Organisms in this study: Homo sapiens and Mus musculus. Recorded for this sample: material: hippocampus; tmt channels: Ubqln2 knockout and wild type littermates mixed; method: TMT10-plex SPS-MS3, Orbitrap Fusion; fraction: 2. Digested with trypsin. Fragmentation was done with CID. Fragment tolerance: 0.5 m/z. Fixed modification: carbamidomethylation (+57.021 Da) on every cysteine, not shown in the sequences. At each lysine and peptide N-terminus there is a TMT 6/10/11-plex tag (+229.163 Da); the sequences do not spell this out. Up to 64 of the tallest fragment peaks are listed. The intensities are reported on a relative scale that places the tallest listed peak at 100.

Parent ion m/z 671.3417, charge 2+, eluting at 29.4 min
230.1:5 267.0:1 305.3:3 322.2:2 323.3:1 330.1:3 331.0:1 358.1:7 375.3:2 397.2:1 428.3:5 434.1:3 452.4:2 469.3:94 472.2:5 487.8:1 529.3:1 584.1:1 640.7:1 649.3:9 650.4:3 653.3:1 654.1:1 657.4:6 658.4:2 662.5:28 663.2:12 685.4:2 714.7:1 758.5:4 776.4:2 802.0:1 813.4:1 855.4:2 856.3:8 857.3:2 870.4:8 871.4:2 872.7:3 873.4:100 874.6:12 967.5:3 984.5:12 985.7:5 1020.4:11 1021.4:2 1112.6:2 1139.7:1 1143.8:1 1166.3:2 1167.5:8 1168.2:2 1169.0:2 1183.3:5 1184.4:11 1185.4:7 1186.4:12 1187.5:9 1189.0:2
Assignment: QNGQTDFFR (0.99)
Mods: only the fixed ones; Chemical formula: C56[13C]4H89N16[15N]O18; Theoretical neutral mass: 1340.6676 Da; Error: +0.9 ppm; Precursor neutral mass: 1340.669 Da; Stretches of unproven order: G3-Q4
Matched peaks:
305.3	y2-NH3
330.1	a1
358.1	b1
469.3	y3
472.2	b2
657.4	b4
658.4	b4 iso1
662.5	p-H2O^2
663.2	p-NH3^2
685.4	y5
758.5	b5
856.3	b6-NH3
857.3	b6-NH3 iso1
870.4	y7
871.4	y7 iso1
873.4	b6
874.6	b6 iso1
967.5	y8-NH3
984.5	y8
1020.4	b7
1021.4	b7 iso1
1167.5	b8